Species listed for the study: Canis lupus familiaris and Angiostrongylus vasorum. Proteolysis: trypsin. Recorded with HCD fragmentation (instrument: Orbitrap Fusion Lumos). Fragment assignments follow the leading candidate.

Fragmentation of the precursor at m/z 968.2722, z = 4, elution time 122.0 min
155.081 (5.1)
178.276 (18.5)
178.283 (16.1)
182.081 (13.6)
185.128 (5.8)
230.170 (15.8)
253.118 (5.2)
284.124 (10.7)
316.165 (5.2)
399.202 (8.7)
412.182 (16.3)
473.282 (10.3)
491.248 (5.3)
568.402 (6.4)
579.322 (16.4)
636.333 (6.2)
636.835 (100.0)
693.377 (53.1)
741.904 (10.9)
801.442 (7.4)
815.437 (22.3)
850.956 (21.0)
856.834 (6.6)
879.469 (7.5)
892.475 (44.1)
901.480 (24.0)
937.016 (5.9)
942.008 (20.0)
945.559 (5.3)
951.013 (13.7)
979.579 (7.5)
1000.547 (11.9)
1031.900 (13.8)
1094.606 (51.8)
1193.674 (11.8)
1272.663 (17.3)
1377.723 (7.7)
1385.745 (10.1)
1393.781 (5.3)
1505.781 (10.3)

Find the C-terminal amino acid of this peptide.
Tyrosine, written Y.

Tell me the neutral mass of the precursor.
3869.060 Da = 4 × (m/z − 1.00728).

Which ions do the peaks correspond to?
{"y1 +Y": 182.081, "y2 +A": 253.118, "b2 +[TMT6plex]-TC[Carbamidomethyl]": 491.248, "b4 +PK[TMT6plex]": 945.559, "b4^2": 473.282, "b6^2 +PD": 579.322, "b7 +D": 1272.663, "b7^2": 636.835, "b8 +I": 1385.745, "b8^2": 693.377, "b9^2 +P": 741.904, "b10^2 +F": 815.437, "b11^2 +A": 850.956, "b12^2 +T": 901.480, "b13^2 +V": 951.013, "b14^2 +V": 1000.547, "b21^3": 1031.900, "b12-H2O^2": 892.475, "b13-H2O^2": 942.008, "internal PG": 155.081, "internal IA": 185.128, "internal PGE": 284.124, "internal PFA": 316.165, "internal PGEQ": 412.182, "internal PLK[TMT6plex]": 568.402, "internal PLK[TMT6plex]TFY": 979.579, "whole tag": 230.170}

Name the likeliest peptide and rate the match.
[TMT6plex]-TC[Carbamidomethyl]PK[TMT6plex]PDDIPFATVVPLK[TMT6plex]TFYDPGEQIAY
P(correct): 99%

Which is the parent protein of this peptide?
Beta-2-glycoprotein 1 (APOH, P33703, Canis lupus), residues 22 to 49.

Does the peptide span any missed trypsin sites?
No cut occurred after K17, so the count is 1.

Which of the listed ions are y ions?
y1 and y2.

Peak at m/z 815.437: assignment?
m/z 815.437 is due to b10^2, that is, the first 10 residues (TCPKPDDIPF), charge 2+.